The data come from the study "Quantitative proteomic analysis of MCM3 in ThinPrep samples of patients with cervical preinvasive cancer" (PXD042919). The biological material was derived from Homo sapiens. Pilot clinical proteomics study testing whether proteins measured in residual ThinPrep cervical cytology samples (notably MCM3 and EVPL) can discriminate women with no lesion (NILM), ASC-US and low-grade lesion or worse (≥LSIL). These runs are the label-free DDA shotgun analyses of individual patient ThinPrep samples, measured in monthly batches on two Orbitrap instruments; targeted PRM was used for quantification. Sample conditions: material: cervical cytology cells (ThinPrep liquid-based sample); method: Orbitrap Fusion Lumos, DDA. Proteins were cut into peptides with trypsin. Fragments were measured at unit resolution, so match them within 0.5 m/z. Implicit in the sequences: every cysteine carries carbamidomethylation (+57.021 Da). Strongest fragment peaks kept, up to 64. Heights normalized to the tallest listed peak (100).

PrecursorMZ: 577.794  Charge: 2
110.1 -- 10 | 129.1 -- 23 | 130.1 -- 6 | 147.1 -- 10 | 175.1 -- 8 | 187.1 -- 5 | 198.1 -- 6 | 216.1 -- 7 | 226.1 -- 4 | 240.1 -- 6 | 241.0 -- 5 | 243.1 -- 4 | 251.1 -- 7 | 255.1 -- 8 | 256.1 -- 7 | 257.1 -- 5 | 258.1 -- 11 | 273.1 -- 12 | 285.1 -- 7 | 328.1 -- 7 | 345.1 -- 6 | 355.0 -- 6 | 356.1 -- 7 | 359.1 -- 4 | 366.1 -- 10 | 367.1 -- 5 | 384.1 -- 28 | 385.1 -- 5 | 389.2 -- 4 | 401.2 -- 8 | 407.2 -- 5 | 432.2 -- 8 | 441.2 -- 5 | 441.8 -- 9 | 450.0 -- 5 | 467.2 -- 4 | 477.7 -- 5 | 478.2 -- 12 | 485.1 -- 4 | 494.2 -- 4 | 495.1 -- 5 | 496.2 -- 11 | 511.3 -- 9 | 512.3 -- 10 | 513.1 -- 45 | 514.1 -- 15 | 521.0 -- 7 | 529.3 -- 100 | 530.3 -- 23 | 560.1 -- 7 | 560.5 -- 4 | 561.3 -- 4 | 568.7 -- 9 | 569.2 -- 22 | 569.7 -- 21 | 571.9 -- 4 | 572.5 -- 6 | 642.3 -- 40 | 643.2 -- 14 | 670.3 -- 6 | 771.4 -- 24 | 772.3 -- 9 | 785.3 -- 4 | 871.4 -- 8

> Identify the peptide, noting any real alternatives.
EGSASPPEKPR - 0.99

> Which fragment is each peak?
175.1 (y(1)), 187.1 (b(2)), 255.1 (y(2)-NH3), 345.1 (b(4)), 432.2 (b(5)), 511.3 (b(6)-H2O or y(4)-H2O), 512.3 (y(4)-NH3), 513.1 (y(10)++), 529.3 (y(4) or b(6)), 568.7 (parent-H2O++)

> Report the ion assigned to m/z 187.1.
mz=187.1; ion=b(2); description=the first 2 residues (EG), charge 1+

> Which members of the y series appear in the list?
y1 and y10.

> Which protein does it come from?
Proton-coupled folate transporter (SLC46A1, Q96NT5), residues 2 to 12.